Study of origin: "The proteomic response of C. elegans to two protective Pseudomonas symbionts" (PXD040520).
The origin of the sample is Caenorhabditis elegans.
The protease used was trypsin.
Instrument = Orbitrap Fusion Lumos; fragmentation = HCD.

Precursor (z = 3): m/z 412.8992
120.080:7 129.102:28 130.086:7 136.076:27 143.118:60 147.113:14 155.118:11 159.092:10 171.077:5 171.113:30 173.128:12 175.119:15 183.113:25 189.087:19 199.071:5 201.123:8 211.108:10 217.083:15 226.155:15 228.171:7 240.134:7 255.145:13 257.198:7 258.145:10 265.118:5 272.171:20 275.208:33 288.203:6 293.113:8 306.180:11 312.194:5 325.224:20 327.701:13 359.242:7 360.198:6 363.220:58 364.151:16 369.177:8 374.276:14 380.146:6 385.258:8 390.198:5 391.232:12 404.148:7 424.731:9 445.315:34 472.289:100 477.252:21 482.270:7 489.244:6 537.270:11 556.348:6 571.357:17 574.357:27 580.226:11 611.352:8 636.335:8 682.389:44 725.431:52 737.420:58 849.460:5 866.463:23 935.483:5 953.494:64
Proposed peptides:
1) LGLSEYEAVKK (0.99)
Modified residues: none
Theoretical neutral mass: 1235.6762 Da
Precursor mass error: -0.3 ppm
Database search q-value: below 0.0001
Protein match: arginine kinase (argk-1, O45518)
Organism: Caenorhabditis elegans
Order not fixed by the main ion series: L1-G2
Explained peaks: 129.102 y1-18, 130.086 y1-17, 136.076 Imm-Y, 143.118 a2, 147.113 y1, 171.113 b2, 240.134 int GLS-18, 257.198 y2-18, 258.145 int GLS, 275.208 y2, 364.151 int YEA, 374.276 y3, 380.146 int SEY, 424.731 y7-18^2, 445.315 y4, 477.252 y8^2, 556.348 y5-18, 574.357 y5, 737.420 y6, 866.463 y7, 935.483 y8-18, 953.494 y8